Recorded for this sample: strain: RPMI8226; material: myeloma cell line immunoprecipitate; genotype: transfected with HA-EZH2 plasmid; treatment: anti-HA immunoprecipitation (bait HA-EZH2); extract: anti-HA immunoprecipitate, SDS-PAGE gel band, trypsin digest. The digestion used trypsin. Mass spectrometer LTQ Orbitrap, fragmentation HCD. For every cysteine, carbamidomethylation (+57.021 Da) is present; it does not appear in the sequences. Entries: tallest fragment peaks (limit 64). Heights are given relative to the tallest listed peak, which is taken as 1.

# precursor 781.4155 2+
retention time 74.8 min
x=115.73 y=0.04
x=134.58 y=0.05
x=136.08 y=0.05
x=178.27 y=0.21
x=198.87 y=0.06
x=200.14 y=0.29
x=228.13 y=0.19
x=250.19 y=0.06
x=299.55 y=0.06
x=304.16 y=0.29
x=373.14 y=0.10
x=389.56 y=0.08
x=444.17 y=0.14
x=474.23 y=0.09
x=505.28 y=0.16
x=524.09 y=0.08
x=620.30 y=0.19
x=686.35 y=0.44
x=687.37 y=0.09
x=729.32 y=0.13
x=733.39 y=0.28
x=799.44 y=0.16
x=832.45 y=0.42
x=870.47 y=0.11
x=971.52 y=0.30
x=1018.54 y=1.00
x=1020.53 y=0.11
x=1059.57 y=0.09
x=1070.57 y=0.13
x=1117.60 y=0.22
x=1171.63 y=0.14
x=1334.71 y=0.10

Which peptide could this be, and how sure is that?
NIYTVTALPIGN[+0.9840]ER - very high

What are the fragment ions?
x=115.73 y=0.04 ?
x=134.58 y=0.05 ?
x=136.08 y=0.05 immonium Y
x=178.27 y=0.21 ?
x=198.87 y=0.06 ?
x=200.14 y=0.29 a2
x=228.13 y=0.19 b2
x=250.19 y=0.06 ?
x=299.55 y=0.06 ?
x=304.16 y=0.29 y2
x=373.14 y=0.10 ?
x=389.56 y=0.08 ?
x=444.17 y=0.14 ?
x=474.23 y=0.09 b4-18
x=505.28 y=0.16 ?
x=524.09 y=0.08 ?
x=620.30 y=0.19 ?
x=686.35 y=0.44 y6
x=687.37 y=0.09 ?
x=729.32 y=0.13 ?
x=733.39 y=0.28 ?
x=799.44 y=0.16 y7
x=832.45 y=0.42 ?
x=870.47 y=0.11 y8
x=971.52 y=0.30 y9
x=1018.54 y=1.00 ?
x=1020.53 y=0.11 ?
x=1059.57 y=0.09 ?
x=1070.57 y=0.13 y10
x=1117.60 y=0.22 ?
x=1171.63 y=0.14 y11
x=1334.71 y=0.10 y12

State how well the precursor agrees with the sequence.
Using the theoretical m/z of 781.4147, one obtains an error of +1.1 ppm.

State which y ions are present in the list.
y2, y6, y7, y8, y9, y10, y11 and y12.

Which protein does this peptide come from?
Protein argonaute-1 (AGO1, Q9UL18), residues 97 to 110.

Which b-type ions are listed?
b2.